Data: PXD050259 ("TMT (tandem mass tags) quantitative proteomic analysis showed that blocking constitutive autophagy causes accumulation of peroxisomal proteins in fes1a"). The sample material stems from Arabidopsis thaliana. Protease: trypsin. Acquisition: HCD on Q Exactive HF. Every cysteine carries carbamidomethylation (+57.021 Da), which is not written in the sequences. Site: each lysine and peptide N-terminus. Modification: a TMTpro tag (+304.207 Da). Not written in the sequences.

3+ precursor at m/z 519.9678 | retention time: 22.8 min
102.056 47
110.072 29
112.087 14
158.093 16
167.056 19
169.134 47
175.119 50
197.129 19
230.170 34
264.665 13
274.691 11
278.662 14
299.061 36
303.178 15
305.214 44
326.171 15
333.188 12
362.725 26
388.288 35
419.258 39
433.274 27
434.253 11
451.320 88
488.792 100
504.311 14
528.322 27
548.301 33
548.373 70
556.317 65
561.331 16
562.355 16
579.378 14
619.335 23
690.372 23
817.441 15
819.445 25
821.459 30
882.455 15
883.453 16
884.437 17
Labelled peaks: 451.320 y1 | 548.373 y2 | 274.691 y2++ | 419.258 b1 | 556.317 b2 | 278.662 b2++ | 528.322 a2 | 326.171 internal-PVE | 102.056 immonium E | 110.072 immonium H | 305.214 intact tag
Peptide matches:
* NHPVEEPK	0.95
Molecular formula: C57[13C]14H114N14[15N]4O20
Explained intensity: 38%
Bonds covered: 4 of 7
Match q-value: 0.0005
Precursor neutral mass: 1556.882 Da